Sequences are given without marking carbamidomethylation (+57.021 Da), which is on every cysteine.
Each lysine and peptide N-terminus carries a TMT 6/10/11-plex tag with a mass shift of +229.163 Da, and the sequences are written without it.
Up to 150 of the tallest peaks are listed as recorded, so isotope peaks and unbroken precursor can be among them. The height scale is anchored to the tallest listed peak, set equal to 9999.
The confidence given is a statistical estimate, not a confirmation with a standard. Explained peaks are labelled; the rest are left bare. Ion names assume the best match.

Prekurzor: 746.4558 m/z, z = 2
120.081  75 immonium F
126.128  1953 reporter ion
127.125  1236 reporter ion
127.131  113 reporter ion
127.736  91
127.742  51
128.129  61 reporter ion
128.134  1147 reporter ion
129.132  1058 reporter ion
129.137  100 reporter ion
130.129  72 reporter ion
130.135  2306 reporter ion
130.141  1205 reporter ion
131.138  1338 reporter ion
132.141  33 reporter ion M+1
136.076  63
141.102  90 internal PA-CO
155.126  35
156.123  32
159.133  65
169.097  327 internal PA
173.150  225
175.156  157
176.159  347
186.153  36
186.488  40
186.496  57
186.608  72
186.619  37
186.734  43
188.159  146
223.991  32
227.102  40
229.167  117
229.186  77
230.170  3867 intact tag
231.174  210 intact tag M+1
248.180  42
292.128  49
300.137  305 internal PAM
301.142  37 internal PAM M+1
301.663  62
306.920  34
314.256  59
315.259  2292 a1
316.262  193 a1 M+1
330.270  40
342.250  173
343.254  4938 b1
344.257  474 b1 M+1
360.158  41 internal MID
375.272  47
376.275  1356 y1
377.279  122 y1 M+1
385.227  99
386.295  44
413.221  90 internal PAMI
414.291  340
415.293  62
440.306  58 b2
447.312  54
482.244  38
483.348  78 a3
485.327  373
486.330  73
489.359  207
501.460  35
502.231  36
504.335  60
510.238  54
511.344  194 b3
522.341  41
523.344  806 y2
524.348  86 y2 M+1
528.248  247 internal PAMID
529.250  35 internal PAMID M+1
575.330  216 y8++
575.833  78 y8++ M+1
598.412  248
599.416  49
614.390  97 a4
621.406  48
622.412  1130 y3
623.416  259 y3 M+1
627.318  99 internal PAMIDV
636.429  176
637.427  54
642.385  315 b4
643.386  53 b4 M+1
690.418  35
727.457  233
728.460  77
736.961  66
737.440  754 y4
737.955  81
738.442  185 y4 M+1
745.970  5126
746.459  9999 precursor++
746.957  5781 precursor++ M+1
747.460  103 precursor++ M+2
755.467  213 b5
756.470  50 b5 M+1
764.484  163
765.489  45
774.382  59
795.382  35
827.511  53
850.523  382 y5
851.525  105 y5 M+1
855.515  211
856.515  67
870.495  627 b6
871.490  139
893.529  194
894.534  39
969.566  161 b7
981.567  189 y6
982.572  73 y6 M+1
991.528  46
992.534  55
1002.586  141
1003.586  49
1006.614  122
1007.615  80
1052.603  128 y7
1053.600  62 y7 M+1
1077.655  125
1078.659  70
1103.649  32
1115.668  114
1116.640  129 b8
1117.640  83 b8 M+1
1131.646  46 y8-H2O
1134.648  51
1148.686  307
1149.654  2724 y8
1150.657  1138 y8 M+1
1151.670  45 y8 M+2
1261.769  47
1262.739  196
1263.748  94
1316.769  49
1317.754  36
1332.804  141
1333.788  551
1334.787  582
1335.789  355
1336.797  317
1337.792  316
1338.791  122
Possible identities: {"LPAMIDVFK": 0.99}
Elemental formula: C65[13C]8H120N12[15N]2O16S; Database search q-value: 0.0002; Precursor neutral mass: 1490.897 Da; Residues the ladder does not order: none
Further peaks fit a co-eluting peptide: IAALEQFLK, 2+, precursor 745.97. Ions: 414.291 is b2, 485.327 is b3, 489.359 is y2, 598.412 is b4, 636.429 is y3, 727.457 is b5, 764.484 is y4, 855.515 is b6, 893.529 is y5, 1002.586 is b7, 1006.614 is y6, 1077.655 is y7, 1115.668 is b8, 1148.686 is y8

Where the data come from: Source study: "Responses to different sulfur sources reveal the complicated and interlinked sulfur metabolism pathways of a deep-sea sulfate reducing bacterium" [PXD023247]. Species: Oceanidesulfovibrio marinus. Experimental condition: run type: fraction series; strain: CS1; material: cells. enzyme=trypsin. Peptides were fragmented with HCD and the spectra were recorded on Q Exactive Plus.